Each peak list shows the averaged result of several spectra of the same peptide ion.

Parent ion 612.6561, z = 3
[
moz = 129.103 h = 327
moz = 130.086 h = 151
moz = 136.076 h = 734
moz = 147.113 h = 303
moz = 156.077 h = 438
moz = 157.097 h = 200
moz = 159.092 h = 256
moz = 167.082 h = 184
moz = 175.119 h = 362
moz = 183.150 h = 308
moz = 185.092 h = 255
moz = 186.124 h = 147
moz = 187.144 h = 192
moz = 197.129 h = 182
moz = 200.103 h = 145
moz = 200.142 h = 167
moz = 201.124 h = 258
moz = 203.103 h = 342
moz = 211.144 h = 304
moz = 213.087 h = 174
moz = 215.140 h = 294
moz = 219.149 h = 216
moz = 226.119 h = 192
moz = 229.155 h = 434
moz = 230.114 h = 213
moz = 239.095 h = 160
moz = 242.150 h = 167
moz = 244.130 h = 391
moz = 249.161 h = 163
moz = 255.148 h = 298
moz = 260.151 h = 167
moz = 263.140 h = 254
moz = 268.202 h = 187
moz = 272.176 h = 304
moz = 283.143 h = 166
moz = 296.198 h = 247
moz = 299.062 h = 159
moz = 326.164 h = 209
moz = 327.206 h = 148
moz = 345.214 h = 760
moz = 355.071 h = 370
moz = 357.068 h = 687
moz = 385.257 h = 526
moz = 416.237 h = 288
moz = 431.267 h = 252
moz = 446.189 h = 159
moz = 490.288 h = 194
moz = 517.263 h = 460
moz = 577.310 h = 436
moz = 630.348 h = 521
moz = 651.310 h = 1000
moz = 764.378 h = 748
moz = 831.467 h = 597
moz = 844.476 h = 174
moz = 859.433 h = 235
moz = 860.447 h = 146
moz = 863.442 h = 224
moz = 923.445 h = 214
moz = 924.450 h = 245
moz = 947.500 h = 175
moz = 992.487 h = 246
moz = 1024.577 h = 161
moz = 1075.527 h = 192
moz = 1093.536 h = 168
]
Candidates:
1. YFRPAEVETLLGDPTK	99%
Modified residues: none; Elemental formula: C84H130N20O26; Calculated mass: 1834.9465 Da; Matched intensity: 28%; Cleavages seen: 8 of 15; Order not shown by the fragments: Y1-E6, G12-D13, P14-T15
Fragment matches:
y1 147.113
y3 345.214
y5 517.263
y6 630.348
y8 844.476
b6 764.378
b7 863.442
b8 992.487
b9 1093.536
y1-H2O 129.103
y1-NH3 130.086
y3-H2O 327.206
b9-H2O 1075.527
a2 283.143
imm. Y 136.076

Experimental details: Sample organism: Escherichia coli. These are HCD spectra.